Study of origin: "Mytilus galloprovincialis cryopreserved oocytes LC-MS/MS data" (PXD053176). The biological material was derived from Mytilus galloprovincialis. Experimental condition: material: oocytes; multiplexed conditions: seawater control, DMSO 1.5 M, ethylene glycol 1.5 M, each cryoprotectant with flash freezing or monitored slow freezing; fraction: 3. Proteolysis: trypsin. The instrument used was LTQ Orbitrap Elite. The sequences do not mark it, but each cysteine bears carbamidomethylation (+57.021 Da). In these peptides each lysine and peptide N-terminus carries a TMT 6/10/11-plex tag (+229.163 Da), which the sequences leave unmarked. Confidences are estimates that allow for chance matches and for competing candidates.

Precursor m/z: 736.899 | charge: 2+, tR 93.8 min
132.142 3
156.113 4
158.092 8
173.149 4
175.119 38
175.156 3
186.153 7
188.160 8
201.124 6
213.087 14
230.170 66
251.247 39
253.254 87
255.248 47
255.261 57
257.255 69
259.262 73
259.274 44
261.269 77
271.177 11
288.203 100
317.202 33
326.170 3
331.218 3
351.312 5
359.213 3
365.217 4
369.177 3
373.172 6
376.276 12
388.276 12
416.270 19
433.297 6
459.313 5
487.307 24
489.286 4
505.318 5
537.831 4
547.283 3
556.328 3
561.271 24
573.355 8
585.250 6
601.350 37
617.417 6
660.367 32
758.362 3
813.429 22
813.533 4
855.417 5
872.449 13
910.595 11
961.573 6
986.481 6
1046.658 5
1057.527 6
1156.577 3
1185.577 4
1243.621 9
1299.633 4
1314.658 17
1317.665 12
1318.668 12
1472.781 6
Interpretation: SVANPDLGSDLR
Est. probability: 0.99
Calculated mass: 1471.7834 Da
Matched intensity: 40%
Cleavages seen: 8 of 11
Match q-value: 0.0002
Protein match: Spectrin beta (MGAL_10B018928, A0A8B6F9T9)
Location: 1502-1513
Organism: Mytilus galloprovincialis
Precursor neutral mass: 1471.783 Da
What each peak is: {"y_1-NH3": 158.092, "y_1": 175.119, "cleaved tag": 230.170, "y_2-NH3": 271.177, "y_2": 288.203, "b_1": 317.202, "int(PDL)": 326.170, "int(DLGS)": 373.172, "a_2": 388.276, "b_2": 416.270, "a_3": 459.313, "b_3": 487.307, "y_5": 547.283, "a_4": 573.355, "int(PDLGSD)": 585.250, "b_4": 601.350, "y_6": 660.367, "y_7-NH3": 758.362, "b_6": 813.429, "y_8-NH3": 855.417, "y_8": 872.449, "y_9": 986.481, "y_10": 1057.527, "p": 1472.781}
Another precursor seems to contribute: ESDPPVALGK (2+), giving y_1 376.276, y_2 433.297, b_3 561.271, y_4 617.417, y_6 813.533, y_7 910.595